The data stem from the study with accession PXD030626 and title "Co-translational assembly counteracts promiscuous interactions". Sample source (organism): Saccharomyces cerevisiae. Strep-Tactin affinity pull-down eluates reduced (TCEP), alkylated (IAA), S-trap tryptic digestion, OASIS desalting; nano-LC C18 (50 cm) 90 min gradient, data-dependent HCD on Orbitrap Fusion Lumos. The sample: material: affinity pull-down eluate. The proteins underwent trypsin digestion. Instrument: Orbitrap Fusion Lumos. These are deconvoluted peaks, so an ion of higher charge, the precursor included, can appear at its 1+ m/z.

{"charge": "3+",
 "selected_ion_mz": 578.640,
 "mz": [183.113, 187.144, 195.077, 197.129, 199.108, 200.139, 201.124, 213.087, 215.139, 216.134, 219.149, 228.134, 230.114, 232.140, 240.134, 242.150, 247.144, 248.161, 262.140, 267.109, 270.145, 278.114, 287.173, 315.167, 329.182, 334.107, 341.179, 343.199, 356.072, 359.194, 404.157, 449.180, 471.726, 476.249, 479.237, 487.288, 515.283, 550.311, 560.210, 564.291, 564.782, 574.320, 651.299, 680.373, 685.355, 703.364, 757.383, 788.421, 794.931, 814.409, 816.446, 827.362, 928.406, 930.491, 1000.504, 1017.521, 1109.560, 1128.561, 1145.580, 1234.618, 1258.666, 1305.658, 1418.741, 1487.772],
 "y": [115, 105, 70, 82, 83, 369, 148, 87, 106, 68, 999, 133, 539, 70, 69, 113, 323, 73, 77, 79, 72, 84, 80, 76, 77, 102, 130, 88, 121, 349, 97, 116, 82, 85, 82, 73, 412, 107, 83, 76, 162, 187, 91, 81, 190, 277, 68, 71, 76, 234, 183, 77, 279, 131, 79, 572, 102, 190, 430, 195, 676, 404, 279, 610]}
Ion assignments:
262.140: y_2
359.194: y_3
487.288: y_4
574.320: y_5
703.364: y_6
816.446: y_7
930.491: y_8
1017.521: y_9
1145.580: y_10
1258.666: y_11
1487.772: y_13
247.144: b_2
476.249: b_4
341.179: y_3-H2O
685.355: y_6-H2O
1000.504: y_9-NH3
1128.561: y_10-NH3
564.291: y_10-H2O^2+
564.782: y_10-NH3^2+
219.149: a_2
183.113: int(VT-H2O)
200.139: int(NL-CO)
201.124: int(VT)
213.087: int(PD)
216.134: int(SK)
228.134: int(NL)
230.114: int(TQ)
242.150: int(QI)
315.167: int(SNL)
329.182: int(VTQ)
343.199: int(TQI)
Suggested sequence: FVTQIQSNLESKPDK (99%)
Molecular formula: C76H124N20O26 | Theoretical neutral mass: 1732.8996 Da | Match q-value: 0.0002 | Source protein: Proteasome activator BLM10 (BLM10, P43583) | Taxon: Saccharomyces cerevisiae | Precursor neutral mass: 1732.898 Da